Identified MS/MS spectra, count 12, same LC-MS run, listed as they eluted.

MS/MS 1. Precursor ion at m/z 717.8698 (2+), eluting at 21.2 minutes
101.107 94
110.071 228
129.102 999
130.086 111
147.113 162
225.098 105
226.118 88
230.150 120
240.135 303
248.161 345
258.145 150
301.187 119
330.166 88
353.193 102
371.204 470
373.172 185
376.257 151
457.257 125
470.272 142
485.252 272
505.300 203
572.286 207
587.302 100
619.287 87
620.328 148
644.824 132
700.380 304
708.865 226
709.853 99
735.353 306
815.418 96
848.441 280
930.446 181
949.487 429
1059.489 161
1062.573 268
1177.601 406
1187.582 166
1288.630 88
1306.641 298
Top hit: KEDLTIDDEKTK
Reliability: firm, 99%
Bond coverage: 11 of 11
Interpreted peaks: 129.102 y1-H2O, 949.487 y8, 1177.601 y10, 248.161 y2, 735.353 y6, 240.135 b2-H2O, 1306.641 y11, 848.441 y7, 1062.573 y9, 708.865 p-H2O^2, 505.300 y4, 373.172 b3, 930.446 b8, 1187.582 b10, 147.113 y1, 1059.489 b9, 376.257 y3, 258.145 b2, 620.328 y5, 644.824 b11^2, 230.150 a2, 130.086 y1-NH3, 587.302 b5, 815.418 b7, 101.107 a1, 330.166 internal DLT, 1288.630 b11

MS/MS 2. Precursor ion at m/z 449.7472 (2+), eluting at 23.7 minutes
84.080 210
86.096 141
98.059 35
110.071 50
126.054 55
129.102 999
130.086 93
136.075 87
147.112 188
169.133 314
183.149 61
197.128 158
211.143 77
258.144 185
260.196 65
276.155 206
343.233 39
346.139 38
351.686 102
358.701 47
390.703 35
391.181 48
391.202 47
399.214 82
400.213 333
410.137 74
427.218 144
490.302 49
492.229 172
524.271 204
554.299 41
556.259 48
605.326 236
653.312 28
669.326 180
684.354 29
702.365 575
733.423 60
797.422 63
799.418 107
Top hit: VPPITDEK
Reliability: firm, 99%
Bond coverage: 6 of 7
Interpreted peaks: 129.102 y1-H2O, 702.365 y6, 400.213 y7^2, 169.133 a2, 84.080 immonium K-NH3, 276.155 y2, 524.271 internal PPITD, 147.112 y1, 258.144 y2-H2O, 492.229 y4, 197.128 b2, 427.218 internal PITD, 86.096 immonium L/I, 799.418 y7, 351.686 y6^2, 130.086 y1-NH3, 211.143 internal PI, 183.149 internal PI-CO, 490.302 b5-H2O, 391.181 y3, 556.259 internal PITDE, 684.354 y6-H2O, 653.312 internal PPITDE

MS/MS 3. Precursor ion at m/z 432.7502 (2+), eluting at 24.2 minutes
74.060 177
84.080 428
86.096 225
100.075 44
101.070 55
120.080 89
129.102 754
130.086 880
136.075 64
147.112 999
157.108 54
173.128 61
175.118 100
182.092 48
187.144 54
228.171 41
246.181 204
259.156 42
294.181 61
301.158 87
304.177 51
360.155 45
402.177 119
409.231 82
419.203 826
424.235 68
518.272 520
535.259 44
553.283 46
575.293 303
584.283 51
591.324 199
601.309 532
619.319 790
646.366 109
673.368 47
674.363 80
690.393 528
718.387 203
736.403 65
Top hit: RFDVTVK
Reliability: firm, 99%
Bond coverage: 5 of 6
Interpreted peaks: 147.112 y1, 130.086 y1-NH3, 419.203 b3, 619.319 b5, 129.102 y1-H2O, 601.309 b5-H2O, 690.393 a6, 518.272 b4, 84.080 immonium K-NH3, 246.181 y2, 718.387 b6, 591.324 a5, 74.060 immonium T, 402.177 b3-NH3, 120.080 immonium F, 301.158 b5-H2O^2, 424.235 p-NH3^2, 304.177 b2, 228.171 y2-H2O

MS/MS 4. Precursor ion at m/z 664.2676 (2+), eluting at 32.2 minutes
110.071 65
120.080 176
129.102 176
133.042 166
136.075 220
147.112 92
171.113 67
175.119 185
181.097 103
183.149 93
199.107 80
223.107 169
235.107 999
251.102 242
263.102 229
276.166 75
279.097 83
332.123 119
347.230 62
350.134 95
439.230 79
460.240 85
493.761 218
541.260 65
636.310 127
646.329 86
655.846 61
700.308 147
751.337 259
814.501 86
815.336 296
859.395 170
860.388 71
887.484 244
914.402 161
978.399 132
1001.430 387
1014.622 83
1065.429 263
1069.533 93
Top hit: DFSYDNM[+15.9949]YTR
Reliability: firm, 99%
Bond coverage: 7 of 9
Interpreted peaks: 235.107 a2, 1001.430 y8-CH4SO, 815.336 y6, 1065.429 y8, 751.337 y6-CH4SO, 251.102 internal SY, 263.102 b2, 136.075 immonium Y, 175.119 y1, 120.080 immonium F, 223.107 internal SY-CO, 914.402 y7-CH4SO, 700.308 y5, 978.399 y7, 636.310 y5-CH4SO, 332.123 b3-H2O, 350.134 b3, 279.097 internal YD, 439.230 y3, 276.166 y2

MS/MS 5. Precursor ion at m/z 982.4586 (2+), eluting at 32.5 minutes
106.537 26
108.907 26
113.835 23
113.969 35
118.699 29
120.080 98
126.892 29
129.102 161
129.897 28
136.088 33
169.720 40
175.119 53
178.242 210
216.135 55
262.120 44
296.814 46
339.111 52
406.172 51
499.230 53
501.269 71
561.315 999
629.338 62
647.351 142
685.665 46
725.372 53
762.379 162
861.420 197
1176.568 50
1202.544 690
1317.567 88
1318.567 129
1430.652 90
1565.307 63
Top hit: FNGSKLDPEDANDPAFAR
Reliability: good, 90%
Bond coverage: 8 of 17
Interpreted peaks: 561.315 y5, 1202.544 y11, 861.420 y8, 762.379 b7, 647.351 b6, 1318.567 y12+i, 120.080 immonium F, 1430.652 y13, 1317.567 y12, 629.338 b6-H2O, 216.135 internal SK, 175.119 y1, 406.172 b4, 262.120 b2

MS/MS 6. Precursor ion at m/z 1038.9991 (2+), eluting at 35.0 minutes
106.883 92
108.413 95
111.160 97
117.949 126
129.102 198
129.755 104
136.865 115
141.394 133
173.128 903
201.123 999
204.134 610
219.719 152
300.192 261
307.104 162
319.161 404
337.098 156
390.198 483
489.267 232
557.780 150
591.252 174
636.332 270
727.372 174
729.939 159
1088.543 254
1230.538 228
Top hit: TVVEGEGGM[+15.9949]IHSDIFVADGK
Reliability: good, 90%
Bond coverage: 8 of 19
Interpreted peaks: 201.123 b2, 173.128 a2, 204.134 y2, 390.198 y4, 319.161 y3, 636.332 y6, 300.192 b3, 1088.543 y10, 489.267 y5, 129.102 y1-H2O

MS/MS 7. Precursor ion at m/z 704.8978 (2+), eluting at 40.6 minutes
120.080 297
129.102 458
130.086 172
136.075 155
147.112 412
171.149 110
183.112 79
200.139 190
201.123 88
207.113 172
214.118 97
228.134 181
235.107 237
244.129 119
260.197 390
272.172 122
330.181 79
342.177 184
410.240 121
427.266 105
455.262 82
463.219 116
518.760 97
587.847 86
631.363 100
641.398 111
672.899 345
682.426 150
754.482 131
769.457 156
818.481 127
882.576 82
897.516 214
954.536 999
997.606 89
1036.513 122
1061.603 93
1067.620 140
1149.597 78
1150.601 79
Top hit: FSLDKIM[+15.9949]NAIIK
Reliability: firm, 99%
Bond coverage: 8 of 11
Interpreted peaks: 129.102 y1-H2O, 147.112 y1, 260.197 y2, 672.899 p-CH4SO^2, 120.080 immonium F, 235.107 b2, 130.086 y1-NH3, 207.113 a2, 754.482 y7-CH4SO, 818.481 y7, 1036.513 b9, 463.219 b4, 641.398 y6-CH4SO, 631.363 y11^2, 518.760 b9^2, 1061.603 y9, 997.606 y9-CH4SO, 587.847 y10^2, 882.576 y8-CH4SO, 1150.601 b10+i, 330.181 b3-H2O, 1149.597 b10
Probably co-isolated: AGVNIGGASPLSIPR, 2+, precursor 704.90. Ions: 228.134 b3, 272.172 y2, 342.177 b4, 455.262 b5, 682.426 y6, 769.457 y7, 897.516 y9, 954.536 y10, 1067.620 y11

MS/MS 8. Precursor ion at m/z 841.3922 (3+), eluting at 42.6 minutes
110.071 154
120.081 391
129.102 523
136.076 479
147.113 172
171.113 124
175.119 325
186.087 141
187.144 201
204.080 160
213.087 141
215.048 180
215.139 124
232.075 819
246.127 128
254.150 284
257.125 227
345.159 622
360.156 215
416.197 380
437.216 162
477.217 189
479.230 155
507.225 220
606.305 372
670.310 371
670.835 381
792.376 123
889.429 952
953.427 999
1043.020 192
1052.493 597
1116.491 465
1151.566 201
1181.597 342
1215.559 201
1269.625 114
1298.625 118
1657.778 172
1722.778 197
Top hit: AC[+57.0215]IAVGTQPDFFVYPGEPHNM[+15.9949]R
Reliability: good, 90%
Bond coverage: 8 of 21
Interpreted peaks: 953.427 y8, 889.429 y8-CH4SO, 232.075 b2, 345.159 b3, 1052.493 y9-CH4SO, 136.076 immonium Y, 1116.491 y9, 120.081 immonium F, 416.197 b4, 670.310 y5, 175.119 y1, 507.225 internal PDFF, 360.156 internal PDF, 1215.559 y10, 1151.566 y10-CH4SO, 477.217 y8^2, 1657.778 y14-CH4SO, 204.080 a2, 110.071 immonium H, 213.087 internal PD, 171.113 internal AV, 792.376 y7-CH4SO, 1298.625 y11-CH4SO

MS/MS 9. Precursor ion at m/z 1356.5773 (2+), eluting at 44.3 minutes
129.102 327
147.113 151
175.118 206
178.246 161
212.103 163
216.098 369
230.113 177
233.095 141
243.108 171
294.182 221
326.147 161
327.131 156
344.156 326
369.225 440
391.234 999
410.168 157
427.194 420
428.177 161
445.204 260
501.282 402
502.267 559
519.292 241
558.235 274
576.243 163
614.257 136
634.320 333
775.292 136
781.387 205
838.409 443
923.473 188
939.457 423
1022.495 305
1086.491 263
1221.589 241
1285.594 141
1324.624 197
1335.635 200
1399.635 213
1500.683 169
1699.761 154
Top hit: TNQTMMQDDFTNAQM[+15.9949]TGFDQPFK
Reliability: firm, 99%
Bond coverage: 16 of 22
Interpreted peaks: 391.234 y3, 502.267 y4-NH3, 838.409 y7, 939.457 y8, 427.194 b4-H2O, 501.282 y4-H2O, 216.098 b2, 634.320 y5, 129.102 y1-H2O, 344.156 b3, 1022.495 y9-CH4SO, 558.235 b5-H2O, 1086.491 y9, 445.204 b4, 519.292 y4, 1221.589 y11-CH4SO, 294.182 y2, 1399.635 y12, 781.387 y6, 1335.635 y12-CH4SO, 230.113 internal QT, 243.108 internal NQ, 1500.683 y13, 576.243 b5, 212.103 internal QT-H2O, 428.177 b4-NH3, 326.147 b3-H2O, 327.131 b3-NH3, 147.113 y1, 1285.594 y11, 233.095 internal TM

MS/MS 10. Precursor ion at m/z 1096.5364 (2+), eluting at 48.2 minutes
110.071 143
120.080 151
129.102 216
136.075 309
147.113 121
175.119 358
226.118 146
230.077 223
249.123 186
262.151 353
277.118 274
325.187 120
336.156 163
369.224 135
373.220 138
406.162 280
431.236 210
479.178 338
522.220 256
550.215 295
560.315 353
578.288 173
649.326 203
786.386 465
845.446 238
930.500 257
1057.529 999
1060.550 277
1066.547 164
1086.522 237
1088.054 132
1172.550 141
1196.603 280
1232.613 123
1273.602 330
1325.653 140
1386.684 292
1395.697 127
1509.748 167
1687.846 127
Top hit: FEEVSTLITDPDVISDQQR
Reliability: firm, 99%
Bond coverage: 11 of 18
Interpreted peaks: 1057.529 y9, 175.119 y1, 1273.602 y11, 1386.684 y12, 406.162 b3, 277.118 b2, 845.446 y7, 431.236 y3, 249.123 a2, 120.080 immonium F, 1172.550 y10, 1687.846 y15, 1232.613 b11

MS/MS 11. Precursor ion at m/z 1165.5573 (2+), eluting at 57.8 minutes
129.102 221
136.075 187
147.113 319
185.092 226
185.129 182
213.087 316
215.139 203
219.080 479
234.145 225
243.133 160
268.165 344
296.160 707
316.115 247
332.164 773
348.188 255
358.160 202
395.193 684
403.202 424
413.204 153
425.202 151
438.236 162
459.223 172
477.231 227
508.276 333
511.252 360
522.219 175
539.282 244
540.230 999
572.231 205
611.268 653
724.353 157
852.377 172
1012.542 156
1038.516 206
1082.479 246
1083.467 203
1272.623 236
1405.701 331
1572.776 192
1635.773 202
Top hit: [-17.0265]-QAIEDALNSPLLNDNDIYNSK
Reliability: firm, 99%
Bond coverage: 11 of 20
Interpreted peaks: 540.230 b5, 296.160 b3, 611.268 b6, 511.252 y4, 268.165 a3, 1405.701 y12, 147.113 y1, 348.188 y3, 316.115 internal EDA, 1082.479 y9, 185.092 internal SP, 234.145 y2, 129.102 y1-H2O, 215.139 internal IE-CO, 358.160 internal IED, 136.075 immonium Y, 185.129 internal AI, 522.219 b5-H2O, 243.133 internal IE, 724.353 b7, 425.202 b4

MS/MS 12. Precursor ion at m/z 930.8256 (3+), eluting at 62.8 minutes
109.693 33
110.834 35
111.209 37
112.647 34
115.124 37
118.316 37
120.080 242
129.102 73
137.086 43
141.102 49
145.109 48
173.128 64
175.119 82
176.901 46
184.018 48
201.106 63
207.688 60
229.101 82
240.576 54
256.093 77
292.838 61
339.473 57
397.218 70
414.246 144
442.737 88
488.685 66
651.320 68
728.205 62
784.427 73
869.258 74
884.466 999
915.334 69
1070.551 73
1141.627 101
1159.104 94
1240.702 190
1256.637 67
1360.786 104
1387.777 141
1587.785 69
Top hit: AADGSLLRPFIVFFGESVPMIEPAAR
Reliability: good, 90%
Bond coverage: 9 of 25
Interpreted peaks: 884.466 y8, 120.080 immonium F, 1240.702 b12, 414.246 y4, 1387.777 b13, 1141.627 b11, 442.737 y8^2, 175.119 y1, 229.101 internal PM, 1070.551 y10, 784.427 b8, 397.218 y4-NH3, 1256.637 y12, 201.106 internal PM-CO

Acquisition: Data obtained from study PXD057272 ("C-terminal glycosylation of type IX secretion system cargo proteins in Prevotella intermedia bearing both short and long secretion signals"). The sample derives from Prevotella intermedia ATCC 25611 = DSM 20706. Sample details: strain: ATCC 25611; medium: brain-heart infusion and tryptic soy broth with hemin, vitamin K and cysteine; time: 24 h growth. Digested with trypsin. Acquisition was done on Orbitrap Fusion Lumos.